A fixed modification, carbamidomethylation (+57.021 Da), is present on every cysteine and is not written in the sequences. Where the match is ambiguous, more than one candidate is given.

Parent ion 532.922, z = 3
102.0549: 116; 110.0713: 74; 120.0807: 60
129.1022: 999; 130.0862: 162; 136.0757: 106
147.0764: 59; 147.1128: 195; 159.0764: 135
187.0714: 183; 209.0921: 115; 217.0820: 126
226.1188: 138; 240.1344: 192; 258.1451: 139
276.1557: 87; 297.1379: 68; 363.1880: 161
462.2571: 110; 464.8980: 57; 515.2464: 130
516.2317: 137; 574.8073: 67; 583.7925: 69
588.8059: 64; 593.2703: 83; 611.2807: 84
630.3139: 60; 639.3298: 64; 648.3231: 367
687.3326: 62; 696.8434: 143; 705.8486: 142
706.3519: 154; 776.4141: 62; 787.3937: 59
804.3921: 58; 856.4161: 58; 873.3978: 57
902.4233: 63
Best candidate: no peptide assigned
Precursor neutral mass: 1595.744 Da

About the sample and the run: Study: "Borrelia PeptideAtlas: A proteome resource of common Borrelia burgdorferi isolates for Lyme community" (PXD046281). Sample source (organism): Borreliella burgdorferi. Experimental condition: run type: fraction series; strain: B31-5A4; extract: total proteome, high pH reversed-phase fractionation; fraction: fraction 6.